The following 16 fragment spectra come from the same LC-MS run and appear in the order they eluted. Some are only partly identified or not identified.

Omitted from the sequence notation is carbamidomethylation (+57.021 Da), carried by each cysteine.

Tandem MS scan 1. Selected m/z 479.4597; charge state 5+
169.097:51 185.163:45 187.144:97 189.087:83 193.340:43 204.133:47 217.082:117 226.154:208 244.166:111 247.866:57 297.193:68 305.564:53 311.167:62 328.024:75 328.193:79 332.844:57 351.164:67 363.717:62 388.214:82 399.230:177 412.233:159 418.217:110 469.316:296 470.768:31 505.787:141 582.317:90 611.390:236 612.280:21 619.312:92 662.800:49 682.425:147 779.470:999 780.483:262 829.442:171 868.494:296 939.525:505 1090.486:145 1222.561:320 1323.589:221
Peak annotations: y2 = 244.166, y4 = 469.316, y6 = 611.390, y7 = 682.425, y8 = 779.470, b6++ = 328.193, b7++ = 363.717, b8++ = 399.230, b9 = 868.494, b10 = 939.525, b11++ = 505.787, y2-H2O = 226.154, int. PA = 169.097, int. TS = 189.087, int. SE = 217.082, int. APK = 297.193
Sequence: KKETPAAAAAATSASEEPAAAPKPK (prob. 90%)
Formula: C103H173N29O36
Calculated mass: 2392.2598 Da
Error: +1.0 ppm
Intensity explained: 60%
Protein match: Cam1-1p (CAM1-1, A0A1D8PNN8)

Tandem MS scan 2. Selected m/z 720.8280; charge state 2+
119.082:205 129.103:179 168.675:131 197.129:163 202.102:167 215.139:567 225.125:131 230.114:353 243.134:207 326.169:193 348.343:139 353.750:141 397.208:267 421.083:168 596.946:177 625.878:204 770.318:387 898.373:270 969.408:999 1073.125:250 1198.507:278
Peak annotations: y3 = 397.208, y6 = 770.318, y7 = 898.373, y8 = 969.408, y10 = 1198.507, b2 = 243.134, y1-H2O = 129.103, b2-H2O = 225.125, b3-H2O = 326.169, a2 = 215.139, int. TQ = 230.114
Sequence: EITQAQEDEYSK (prob. 90%)
Formula: C60H93N15O26
Calculated mass: 1439.6416 Da
Error: -0.1 ppm
Intensity explained: 69%
Protein match: MoaB/Mog domain-containing protein (CAALFM_C603820CA, Q5A8J1)

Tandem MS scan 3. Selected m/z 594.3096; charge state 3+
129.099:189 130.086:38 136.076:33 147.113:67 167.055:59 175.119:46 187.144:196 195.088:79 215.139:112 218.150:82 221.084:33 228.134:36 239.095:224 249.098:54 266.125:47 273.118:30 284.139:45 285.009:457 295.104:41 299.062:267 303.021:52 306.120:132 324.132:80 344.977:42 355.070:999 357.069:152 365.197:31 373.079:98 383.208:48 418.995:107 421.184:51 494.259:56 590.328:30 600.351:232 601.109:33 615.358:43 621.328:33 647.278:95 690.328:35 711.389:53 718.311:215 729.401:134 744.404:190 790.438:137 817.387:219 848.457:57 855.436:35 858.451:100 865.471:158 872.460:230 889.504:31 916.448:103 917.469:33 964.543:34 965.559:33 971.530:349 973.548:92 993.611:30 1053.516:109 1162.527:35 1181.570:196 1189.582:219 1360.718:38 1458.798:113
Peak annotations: y1 = 147.113, y2 = 218.150, y5 = 600.351, y7 = 865.471, y8 = 964.543, y13++ = 729.401, b2 = 195.088, b3 = 324.132, b4 = 421.184, b6 = 647.278, b7 = 718.311, b8 = 817.387, b9 = 916.448, b10 = 1053.516, b11 = 1181.570, y1-NH3 = 130.086, y6-NH3 = 711.389, b3-H2O = 306.120, int. VHQ = 365.197, int. PWV = 383.208, int. PPEAV = 494.259
Sequence: HGEPPEAVVHQPWVAK (prob. 99%)
Formula: C82H121N23O22
Calculated mass: 1779.9057 Da
Error: +0.7 ppm
Intensity explained: 30%
Protein match: Ubiquinone biosynthesis protein (CAALFM_C700300WA, A0A1D8PQJ9)
Probable co-eluting peptide: TIVQENNVLR/2 at m/z 593.33, with y1 = 175.119, b2 = 215.139, y5 = 615.358, y6 = 744.404, y7 = 872.460, y8 = 971.530

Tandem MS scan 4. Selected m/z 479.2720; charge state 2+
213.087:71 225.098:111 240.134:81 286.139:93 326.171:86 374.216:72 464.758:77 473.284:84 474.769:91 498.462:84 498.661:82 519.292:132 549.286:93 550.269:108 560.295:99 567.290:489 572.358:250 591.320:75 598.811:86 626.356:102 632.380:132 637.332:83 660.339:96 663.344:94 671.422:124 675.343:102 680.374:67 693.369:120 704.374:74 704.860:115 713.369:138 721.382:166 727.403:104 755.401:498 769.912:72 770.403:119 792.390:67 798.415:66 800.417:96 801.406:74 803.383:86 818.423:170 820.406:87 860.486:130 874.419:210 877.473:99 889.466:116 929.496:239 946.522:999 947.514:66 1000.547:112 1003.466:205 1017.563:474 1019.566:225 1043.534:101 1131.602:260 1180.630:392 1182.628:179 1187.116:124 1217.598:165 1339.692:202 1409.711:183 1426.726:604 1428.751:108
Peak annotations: y4 = 519.292, y5 = 632.380, b2 = 213.087, b3 = 326.171
Sequence: DPILSEKR (prob. 90%)
Formula: C41H72N12O14
Calculated mass: 956.5291 Da
Error: +0.4 ppm
Intensity explained: 4%
Protein match: TORC2 complex subunit (TSC11, A0A1D8PTJ4)

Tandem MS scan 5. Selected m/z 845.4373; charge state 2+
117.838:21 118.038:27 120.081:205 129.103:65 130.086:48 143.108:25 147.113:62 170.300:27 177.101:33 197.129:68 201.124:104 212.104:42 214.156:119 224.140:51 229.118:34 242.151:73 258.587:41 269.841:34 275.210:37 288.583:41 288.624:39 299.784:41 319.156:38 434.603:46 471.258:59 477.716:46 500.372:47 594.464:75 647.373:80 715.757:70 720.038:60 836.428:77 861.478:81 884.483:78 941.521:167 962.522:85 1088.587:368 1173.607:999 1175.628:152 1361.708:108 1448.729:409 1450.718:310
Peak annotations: y7 = 861.478, y8 = 962.522, y10 = 1173.607, y12 = 1361.708, y13 = 1448.729, b2 = 242.151, b2-H2O = 224.140, a2 = 214.156, parent-H2O++ = 836.428, int. LS = 201.124, int. PN = 212.104
Sequence: QLSSTPNTEETTILR (prob. 90%)
Formula: C70H120N20O28
Calculated mass: 1688.8581 Da
Error: +1.2 ppm
Intensity explained: 47%
Protein match: K Homology domain-containing protein (CAALFM_C603380WA, A0A1D8PQ55)

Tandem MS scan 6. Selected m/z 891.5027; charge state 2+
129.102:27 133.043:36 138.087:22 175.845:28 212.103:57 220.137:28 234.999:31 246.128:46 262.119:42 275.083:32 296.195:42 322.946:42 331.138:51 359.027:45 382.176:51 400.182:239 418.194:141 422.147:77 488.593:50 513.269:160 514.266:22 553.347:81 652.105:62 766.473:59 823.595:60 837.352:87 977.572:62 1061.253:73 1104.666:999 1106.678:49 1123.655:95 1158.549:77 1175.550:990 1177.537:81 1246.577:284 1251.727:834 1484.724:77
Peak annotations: y4 = 553.347, y6 = 766.473, y9 = 1104.666, y10 = 1251.727, b4 = 418.194, y1-H2O = 129.102, b4-H2O = 400.182, b5-H2O = 513.269
Sequence: STQTIFPLQNVHIRK (prob. 90%)
Formula: C80H132N24O22
Calculated mass: 1780.9948 Da
Error: -2.2 ppm
Intensity explained: 48%
Protein match: Small ribosomal subunit protein eS1 (RPS1, P40910)

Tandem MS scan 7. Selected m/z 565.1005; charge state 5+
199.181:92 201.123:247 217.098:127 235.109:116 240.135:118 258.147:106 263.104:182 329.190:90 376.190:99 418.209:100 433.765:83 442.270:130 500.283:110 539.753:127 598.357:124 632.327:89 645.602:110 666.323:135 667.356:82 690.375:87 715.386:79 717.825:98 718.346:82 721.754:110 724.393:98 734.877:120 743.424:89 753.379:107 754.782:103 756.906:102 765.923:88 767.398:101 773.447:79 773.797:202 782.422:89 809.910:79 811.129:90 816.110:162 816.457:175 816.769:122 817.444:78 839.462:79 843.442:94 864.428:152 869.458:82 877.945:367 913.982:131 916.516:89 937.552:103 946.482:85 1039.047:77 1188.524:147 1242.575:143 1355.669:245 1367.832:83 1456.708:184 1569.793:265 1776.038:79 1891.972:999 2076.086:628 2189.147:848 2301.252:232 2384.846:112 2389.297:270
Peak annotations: y9 = 937.552, y17++ = 877.945, y18 = 1891.972, y18++ = 946.482, y20 = 2076.086, y21 = 2189.147, y23 = 2389.297, y24+++ = 816.110, b2 = 263.104, b3 = 376.190, b8 = 817.444, b25+++ = 843.442, y17-NH3++ = 869.458, a2 = 235.109, int. LGS-H2O = 240.135, int. LGS = 258.147
Sequence: FDLGSLLALHGEGSTEEKGKKVSSGFK (prob. 90%)
Formula: C125H201N33O41
Calculated mass: 2820.4658 Da
Error: +0.1 ppm
Intensity explained: 43%
Protein match: Small ribosomal subunit protein eS1 (RPS1, P40910)

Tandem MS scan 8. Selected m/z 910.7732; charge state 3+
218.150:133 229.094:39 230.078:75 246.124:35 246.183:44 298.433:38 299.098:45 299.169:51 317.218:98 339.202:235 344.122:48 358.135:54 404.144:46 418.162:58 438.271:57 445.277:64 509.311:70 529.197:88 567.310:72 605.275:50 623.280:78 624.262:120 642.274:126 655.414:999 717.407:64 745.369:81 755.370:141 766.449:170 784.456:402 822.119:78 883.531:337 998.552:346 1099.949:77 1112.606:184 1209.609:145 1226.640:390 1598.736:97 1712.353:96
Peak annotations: y2 = 218.150, y3 = 317.218, y4 = 445.277, y6 = 655.414, y7 = 784.456, y8 = 883.531, y9 = 998.552, y11 = 1226.640, b4 = 358.135, y7-H2O = 766.449, y11-NH3 = 1209.609, b7-NH3 = 642.274, int. NN = 229.094, int. DN = 230.078, int. QVA = 299.169, int. PLQ = 339.202, int. NND = 344.122, int. SNDS = 404.144, int. PLQV = 438.271, int. PLQVA = 509.311
Sequence: GADNSTLIETSNDSVNNDVEPLQVAK (prob. 90%)
Formula: C112H184N32O47
Calculated mass: 2729.2992 Da
Error: -0.5 ppm
Intensity explained: 73%
Protein match: Probable electron transfer flavoprotein subunit beta (CAALFM_CR09510CA, A0A1D8PTZ6)

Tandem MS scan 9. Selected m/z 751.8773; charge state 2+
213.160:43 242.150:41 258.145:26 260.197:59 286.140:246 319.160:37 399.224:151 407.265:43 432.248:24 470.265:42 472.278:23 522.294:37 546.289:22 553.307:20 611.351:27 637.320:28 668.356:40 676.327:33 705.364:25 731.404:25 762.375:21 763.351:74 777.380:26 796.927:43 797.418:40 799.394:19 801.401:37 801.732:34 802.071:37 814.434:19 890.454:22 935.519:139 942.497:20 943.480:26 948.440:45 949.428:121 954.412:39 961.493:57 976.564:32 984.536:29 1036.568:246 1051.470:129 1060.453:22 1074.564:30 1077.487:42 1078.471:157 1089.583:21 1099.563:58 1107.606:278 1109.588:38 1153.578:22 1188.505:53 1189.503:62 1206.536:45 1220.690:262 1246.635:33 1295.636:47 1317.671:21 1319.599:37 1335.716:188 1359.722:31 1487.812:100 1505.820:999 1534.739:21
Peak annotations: y5 = 546.289, y7 = 762.375, y8 = 948.440, y9 = 1077.487, y9-NH3 = 1060.453, y10-NH3 = 1188.505, y10-NH3 isotope = 1189.503
Sequence: LALQEWSEDLNGK (prob. 90%)
Formula: C66H103N17O23
Calculated mass: 1501.7413 Da
Error: -0.8 ppm
Intensity explained: 6%
Protein match: Sepiapterin reductase family protein (CAALFM_C104430CA, A0A1D8PDA0)

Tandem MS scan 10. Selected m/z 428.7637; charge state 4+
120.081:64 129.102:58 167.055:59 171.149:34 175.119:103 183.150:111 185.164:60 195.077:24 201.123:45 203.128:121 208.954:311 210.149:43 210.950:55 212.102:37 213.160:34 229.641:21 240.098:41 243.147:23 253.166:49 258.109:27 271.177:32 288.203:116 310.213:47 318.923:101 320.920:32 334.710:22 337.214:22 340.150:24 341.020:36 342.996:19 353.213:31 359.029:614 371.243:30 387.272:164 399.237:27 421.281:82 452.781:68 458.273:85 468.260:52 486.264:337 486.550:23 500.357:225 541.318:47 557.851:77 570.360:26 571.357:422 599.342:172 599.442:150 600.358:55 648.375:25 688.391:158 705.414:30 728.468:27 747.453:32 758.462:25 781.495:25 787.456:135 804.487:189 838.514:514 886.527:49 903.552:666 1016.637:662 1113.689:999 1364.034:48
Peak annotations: y1 = 175.119, y5 = 705.414, y5++ = 353.213, y6 = 804.487, y7 = 903.552, y8 = 1016.637, y9 = 1113.689, b3 = 399.237, b4 = 486.264, b5 = 599.342, y4-NH3 = 541.318, y5-NH3 = 688.391, y6-NH3 = 787.456, y7-NH3 = 886.527, b2-NH3 = 253.166, b4-H2O = 468.260, a3 = 371.243, a4 = 458.273, a5 = 571.357, int. LV-CO = 185.164, int. SL = 201.123, int. LV = 213.160, int. PLV = 310.213, immonium F = 120.081
Sequence: LRESLPLVVFLRNR (prob. 99%)
Formula: C78H134N24O19
Calculated mass: 1711.0257 Da
Error: -0.0 ppm
Intensity explained: 56%

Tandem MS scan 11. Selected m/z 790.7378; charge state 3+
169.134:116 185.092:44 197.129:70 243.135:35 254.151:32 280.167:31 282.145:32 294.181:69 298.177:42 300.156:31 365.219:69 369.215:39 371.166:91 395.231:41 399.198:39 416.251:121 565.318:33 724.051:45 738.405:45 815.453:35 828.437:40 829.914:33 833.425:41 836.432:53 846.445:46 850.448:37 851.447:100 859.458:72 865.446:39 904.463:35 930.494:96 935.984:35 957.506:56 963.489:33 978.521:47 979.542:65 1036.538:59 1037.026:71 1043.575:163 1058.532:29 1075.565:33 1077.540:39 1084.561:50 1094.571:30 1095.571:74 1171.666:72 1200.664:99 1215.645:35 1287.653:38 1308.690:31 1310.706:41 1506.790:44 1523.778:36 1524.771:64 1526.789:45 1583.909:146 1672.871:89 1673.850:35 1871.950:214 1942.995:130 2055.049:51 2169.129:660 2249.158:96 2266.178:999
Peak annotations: y4 = 416.251, y8 = 859.458, y11 = 1215.645, y17 = 1942.995, y18++ = 1036.538, y17-NH3++ = 963.489, y18-NH3 = 2055.049, y19-NH3++ = 1084.561, b3-NH3 = 282.145
Sequence: ANLETITQFHDQISNELPTAK (prob. 80%)

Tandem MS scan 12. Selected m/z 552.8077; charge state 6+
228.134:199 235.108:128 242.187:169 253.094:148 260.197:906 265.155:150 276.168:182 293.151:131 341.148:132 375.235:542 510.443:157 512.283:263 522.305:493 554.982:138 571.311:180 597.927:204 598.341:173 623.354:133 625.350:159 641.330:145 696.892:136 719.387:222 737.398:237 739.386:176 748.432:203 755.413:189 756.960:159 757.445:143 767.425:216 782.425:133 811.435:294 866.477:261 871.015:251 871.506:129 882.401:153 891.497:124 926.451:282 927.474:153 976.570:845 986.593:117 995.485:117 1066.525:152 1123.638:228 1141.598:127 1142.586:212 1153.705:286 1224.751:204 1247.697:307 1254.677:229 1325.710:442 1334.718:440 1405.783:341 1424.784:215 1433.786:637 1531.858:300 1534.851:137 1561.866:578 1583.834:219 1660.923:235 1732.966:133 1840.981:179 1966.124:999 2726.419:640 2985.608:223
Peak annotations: y2 = 260.197, y4 = 512.283, y5 = 641.330, y7 = 811.435, y8 = 926.451, y10 = 1141.598, y11 = 1254.677, y12 = 1325.710, y13 = 1424.784, y26 = 2985.608, b2 = 228.134, b14 = 1660.923, y2-H2O = 242.187, y14-H2O = 1534.851, b6-H2O = 623.354
Sequence: NLVSNIKEQLRLDHVQVALSKDGIEHDIK (prob. 90%)
Formula: C144H243N43O46
Calculated mass: 3310.7997 Da
Error: +0.8 ppm
Intensity explained: 24%
Protein match: Nif3p (NIF3, A0A1D8PMG0)

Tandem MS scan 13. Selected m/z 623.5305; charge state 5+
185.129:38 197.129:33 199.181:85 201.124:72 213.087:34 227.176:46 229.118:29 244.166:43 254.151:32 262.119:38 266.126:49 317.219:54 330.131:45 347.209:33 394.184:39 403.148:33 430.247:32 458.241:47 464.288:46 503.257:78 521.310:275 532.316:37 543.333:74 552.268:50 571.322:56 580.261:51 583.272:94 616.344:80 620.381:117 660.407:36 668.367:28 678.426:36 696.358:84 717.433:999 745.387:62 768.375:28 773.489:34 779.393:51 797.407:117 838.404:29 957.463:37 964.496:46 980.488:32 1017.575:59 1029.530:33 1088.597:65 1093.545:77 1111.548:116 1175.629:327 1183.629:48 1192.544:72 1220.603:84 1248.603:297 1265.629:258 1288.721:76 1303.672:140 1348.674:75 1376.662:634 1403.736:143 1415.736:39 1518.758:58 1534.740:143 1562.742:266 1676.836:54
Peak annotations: y5 = 532.316, y6 = 660.407, y7 = 773.489, y9 = 1017.575, y10 = 1088.597, y11 = 1175.629, y12 = 1288.721, y12+++ = 430.247, y13 = 1403.736, b2 = 227.176, b11 = 1183.629, b15-H2O++ = 797.407, a2 = 199.181
Sequence: ILSDGIQKAQEVVDDVDISAEDIKKGAEK (prob. 90%)
Formula: C133H225N35O50
Calculated mass: 3112.6140 Da
Error: +0.7 ppm
Intensity explained: 17%
Protein match: Asr2p (ASR2, A0A1D8PTU7)

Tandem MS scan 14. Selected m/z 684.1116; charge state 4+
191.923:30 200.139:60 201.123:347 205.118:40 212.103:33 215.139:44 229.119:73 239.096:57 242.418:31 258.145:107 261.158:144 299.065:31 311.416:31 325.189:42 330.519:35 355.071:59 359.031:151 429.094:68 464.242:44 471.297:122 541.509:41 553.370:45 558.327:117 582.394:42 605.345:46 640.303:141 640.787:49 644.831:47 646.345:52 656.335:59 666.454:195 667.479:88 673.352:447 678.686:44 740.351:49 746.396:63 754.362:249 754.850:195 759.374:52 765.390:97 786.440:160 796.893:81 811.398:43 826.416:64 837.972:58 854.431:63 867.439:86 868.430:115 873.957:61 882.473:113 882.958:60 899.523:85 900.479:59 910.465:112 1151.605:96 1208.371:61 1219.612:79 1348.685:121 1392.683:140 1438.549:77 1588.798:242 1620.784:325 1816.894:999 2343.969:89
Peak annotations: y2 = 261.158, y4 = 471.297, y5 = 558.327, y6 = 673.352, y7 = 786.440, y8 = 899.523, b2 = 229.119, b6 = 656.335, b11 = 1219.612, b13++ = 754.362, b14 = 1620.784, b15++ = 867.439, b16-H2O = 1816.894, a2 = 201.123, int. IT = 215.139, int. PIN = 325.189
Sequence: DIAEARPDITHQCLLTLLDSPINK (prob. 99%)
Formula: C118H197N33O39S
Calculated mass: 2732.4167 Da
Error: +0.2 ppm
Intensity explained: 48%

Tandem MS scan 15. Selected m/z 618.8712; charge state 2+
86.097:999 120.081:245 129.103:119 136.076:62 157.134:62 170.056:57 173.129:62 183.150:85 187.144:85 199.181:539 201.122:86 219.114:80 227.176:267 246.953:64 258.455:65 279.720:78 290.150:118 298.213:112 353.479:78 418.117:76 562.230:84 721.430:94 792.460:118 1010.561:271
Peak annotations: y6 = 721.430, y7 = 792.460, y9 = 1010.561, b2 = 227.176, b3 = 298.213, y1-H2O = 129.103, y2-NH3 = 201.122, a2 = 199.181, int. AF = 219.114, int. AFA = 290.150, immonium L/I = 86.097, immonium F = 120.081, immonium Y = 136.076
Sequence: ILAFALLNYAK (prob. 90%)
Formula: C61H97N13O14
Calculated mass: 1235.7278 Da
Error: +0.0 ppm
Intensity explained: 80%
Protein match: Flavohemoprotein (YHB1, Q59MV9)

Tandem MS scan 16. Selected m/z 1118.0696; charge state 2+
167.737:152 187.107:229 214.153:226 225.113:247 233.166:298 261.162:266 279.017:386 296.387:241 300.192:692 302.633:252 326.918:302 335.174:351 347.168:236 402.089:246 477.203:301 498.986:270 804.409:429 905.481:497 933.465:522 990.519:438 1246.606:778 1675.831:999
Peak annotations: y3 = 335.174, y12 = 1246.606, b2 = 187.107, b3 = 300.192
Sequence: SVLFLSDNINEVNAAIEAGMK (prob. 60%)

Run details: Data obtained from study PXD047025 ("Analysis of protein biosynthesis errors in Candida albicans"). Sample species: Candida albicans. Cleavage enzyme: trypsin. Instrument used: Q Exactive.